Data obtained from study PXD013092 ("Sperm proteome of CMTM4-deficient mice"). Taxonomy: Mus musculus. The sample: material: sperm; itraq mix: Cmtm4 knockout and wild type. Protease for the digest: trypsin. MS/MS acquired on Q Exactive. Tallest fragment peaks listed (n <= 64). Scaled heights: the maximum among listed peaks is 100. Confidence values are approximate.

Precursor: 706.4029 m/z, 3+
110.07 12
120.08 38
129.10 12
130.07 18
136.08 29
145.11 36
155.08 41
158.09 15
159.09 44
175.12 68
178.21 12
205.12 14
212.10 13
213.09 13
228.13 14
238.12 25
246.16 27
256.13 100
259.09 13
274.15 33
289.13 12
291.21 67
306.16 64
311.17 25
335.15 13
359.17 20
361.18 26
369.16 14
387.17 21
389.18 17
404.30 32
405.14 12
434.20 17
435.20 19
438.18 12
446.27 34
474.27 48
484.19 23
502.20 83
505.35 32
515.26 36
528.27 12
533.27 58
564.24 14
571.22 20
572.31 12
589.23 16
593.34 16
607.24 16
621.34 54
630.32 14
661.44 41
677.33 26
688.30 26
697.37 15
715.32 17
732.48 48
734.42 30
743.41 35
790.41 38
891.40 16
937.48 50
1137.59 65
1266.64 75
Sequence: [iTRAQ4plex]-DSSVPIWSGVNVAGVTLK[iTRAQ4plex] (high)
Modifications: an iTRAQ 4-plex tag on the N-terminus and an iTRAQ 4-plex tag on K18
Calculated mass: 2116.1772 Da
Bond coverage: 9 of 17
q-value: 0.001
Organism: Mus musculus
Cleavage: one end was not made by the enzyme
Order not fixed by the main ion series: D1-S3, W7-V12, G14-V15
Explained peaks: 291.21 -> y1, 533.27 -> b4, 732.48 -> y6, 159.09 -> immonium W, 661.44 -> y5, 145.11 -> whole tag, 515.26 -> b4-H2O, 743.41 -> b6, 404.30 -> y2, 505.35 -> y3, 434.20 -> b3, 228.13 -> internal-VAG, 630.32 -> b5